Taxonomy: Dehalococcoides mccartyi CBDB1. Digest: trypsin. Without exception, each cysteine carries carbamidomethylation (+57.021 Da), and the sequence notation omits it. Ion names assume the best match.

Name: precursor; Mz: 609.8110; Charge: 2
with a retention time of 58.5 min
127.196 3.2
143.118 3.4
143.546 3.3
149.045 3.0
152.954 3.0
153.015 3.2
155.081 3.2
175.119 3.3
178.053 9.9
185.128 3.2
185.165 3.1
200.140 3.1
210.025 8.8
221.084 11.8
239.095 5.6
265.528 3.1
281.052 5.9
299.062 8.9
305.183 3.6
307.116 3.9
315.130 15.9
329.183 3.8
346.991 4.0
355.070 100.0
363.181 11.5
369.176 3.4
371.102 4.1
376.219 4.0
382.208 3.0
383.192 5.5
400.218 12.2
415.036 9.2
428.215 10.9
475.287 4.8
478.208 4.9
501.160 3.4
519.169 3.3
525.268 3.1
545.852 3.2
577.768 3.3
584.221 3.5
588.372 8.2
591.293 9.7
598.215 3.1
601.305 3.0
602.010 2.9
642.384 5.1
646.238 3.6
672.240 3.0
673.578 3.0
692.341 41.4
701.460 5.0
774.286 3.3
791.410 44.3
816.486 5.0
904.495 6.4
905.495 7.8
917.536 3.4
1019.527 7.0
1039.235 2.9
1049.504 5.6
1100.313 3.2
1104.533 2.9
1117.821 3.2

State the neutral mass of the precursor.
With 1.00728 as the proton mass, (m/z − 1.00728) × 2 = 1217.607 Da.

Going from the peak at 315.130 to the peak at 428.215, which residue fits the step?
That is a gap of 113.085, so it matches leucine or isoleucine (L/I) (residue mass 113.084).

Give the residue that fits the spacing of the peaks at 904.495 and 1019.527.
With a residue mass of 115.027, aspartate (D) matches the gap of 115.032.

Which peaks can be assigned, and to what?
175.119 → y1 +R
363.181 → y3 +GM
478.208 → y4 +D
591.293 → y5 +I
692.341 → y6 +T
791.410 → y7 +V
904.495 → y8 +I
1019.527 → y9 +D
315.130 → b4
428.215 → b5 +I
400.218 → a5
601.305 → p-NH3(2+)

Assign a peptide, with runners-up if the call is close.
AGADIVTIDGMR
Est. probability: 99%
Lower-ranked matches: none in contention

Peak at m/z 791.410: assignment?
Ion: y7. m/z: 791.410. Corresponds to the last 7 residues (VTIDGMR), charge 1+.

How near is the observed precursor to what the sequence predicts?
Taking 609.8110 as the calculated m/z, the error equals 0.0 ppm.